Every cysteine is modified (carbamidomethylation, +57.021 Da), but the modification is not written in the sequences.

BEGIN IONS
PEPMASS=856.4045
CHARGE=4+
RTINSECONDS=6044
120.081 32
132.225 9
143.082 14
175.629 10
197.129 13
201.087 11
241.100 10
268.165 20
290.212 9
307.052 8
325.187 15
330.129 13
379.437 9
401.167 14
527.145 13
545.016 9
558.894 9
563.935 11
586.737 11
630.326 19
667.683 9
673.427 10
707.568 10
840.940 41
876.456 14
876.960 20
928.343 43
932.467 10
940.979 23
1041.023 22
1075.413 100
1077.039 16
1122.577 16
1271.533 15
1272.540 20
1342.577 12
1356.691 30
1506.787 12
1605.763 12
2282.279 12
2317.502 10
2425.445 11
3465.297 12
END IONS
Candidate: CCN[-17.0265]HPYLFPVAAEEAPLNPHGNYDTQALIK (prob. 0.35)
Fragment matches:
y(6)	673.427
y(10)	1122.577
y(11)++	630.326
y(12)	1356.691
y(15)++	840.940
y(16)++	876.456
y(17)++	940.979
y(19)++	1041.023
b(7)	928.343
b(8)	1075.413
b(9)++	586.737
b(10)	1271.533
b(11)	1342.577
y(17)-NH3++	932.467
int AA	143.082
int PV	197.129
int AE	201.087
int PVA	268.165
int PLN	325.187
int AEE	330.129
int AAEE	401.167
imm. F	120.081
y(16)++ 13C	876.960
b(10) 13C	1272.540

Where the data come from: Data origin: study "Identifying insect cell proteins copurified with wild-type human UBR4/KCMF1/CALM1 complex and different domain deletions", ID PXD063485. Sample origin: Trichoplusia ni. Conditions of this sample: strain: High Five cells; material: purified recombinant human UBR4/KCMF1/CALM1 complex with copurified insect proteins; extract: HisTrap affinity and size-exclusion purification. Cleaved with trypsin. Instrument and fragmentation method: Orbitrap Exploris 480, HCD.